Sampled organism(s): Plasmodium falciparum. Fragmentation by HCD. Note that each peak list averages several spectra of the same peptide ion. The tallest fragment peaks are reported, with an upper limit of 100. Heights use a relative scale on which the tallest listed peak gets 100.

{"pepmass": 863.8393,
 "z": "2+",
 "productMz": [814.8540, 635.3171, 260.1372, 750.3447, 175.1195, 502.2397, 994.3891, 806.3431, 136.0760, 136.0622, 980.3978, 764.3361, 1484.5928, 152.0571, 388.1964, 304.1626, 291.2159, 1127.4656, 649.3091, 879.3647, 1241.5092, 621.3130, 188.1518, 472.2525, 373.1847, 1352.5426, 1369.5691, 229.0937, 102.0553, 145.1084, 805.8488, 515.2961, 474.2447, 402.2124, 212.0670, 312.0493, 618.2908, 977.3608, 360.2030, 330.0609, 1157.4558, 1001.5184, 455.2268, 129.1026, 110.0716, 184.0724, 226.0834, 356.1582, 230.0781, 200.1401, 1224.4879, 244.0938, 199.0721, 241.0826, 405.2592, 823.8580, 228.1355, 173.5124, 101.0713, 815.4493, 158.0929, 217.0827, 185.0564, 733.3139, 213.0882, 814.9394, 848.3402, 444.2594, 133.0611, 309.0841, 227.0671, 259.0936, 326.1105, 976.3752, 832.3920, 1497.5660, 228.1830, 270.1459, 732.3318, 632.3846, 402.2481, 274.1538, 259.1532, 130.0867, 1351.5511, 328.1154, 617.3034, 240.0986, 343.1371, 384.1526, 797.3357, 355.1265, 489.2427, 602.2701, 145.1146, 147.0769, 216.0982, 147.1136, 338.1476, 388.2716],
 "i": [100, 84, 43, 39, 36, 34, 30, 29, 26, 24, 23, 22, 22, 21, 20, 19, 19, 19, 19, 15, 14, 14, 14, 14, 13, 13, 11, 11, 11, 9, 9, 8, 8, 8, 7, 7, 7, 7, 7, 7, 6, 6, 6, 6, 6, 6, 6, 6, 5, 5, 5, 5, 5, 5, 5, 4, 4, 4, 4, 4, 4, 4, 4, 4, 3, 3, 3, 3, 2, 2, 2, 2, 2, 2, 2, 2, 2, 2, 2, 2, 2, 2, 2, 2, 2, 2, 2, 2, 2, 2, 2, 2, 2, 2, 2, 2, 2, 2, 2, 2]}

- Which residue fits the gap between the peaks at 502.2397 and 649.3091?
  The observed gap, 147.0694, agrees with the residue mass of phenylalanine (F), 147.0684.

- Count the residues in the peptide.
  It has 12 residues.

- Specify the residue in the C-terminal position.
  R = arginine.

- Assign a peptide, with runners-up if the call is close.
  {"(+144.10)-DQNFDDDYVS(+79.97)ER": 0.99}

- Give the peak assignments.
  175.12 y1 | 304.16 y2 | 260.14 b1 | 388.20 b2 | 502.24 b3 | 649.31 b4 | 764.34 b5 | 879.36 b6 | 994.39 b7 | 1157.46 b8 | 158.09 y1-17 | 373.18 y3-98 | 472.25 y4-98 | 635.32 y5-98 | 750.34 y6-98 | 980.40 y8-98 | 1127.47 y9-98 | 1241.51 y10-98 | 1369.57 y11-98 | 976.38 b7-18 | 977.36 b7-17 | 360.20 a2 | 474.24 a3 | 621.31 a4 | 814.85 precursor-98^2 | 101.07 imm. Q | 102.06 imm. E | 136.08 imm. Y | 145.11 cleaved tag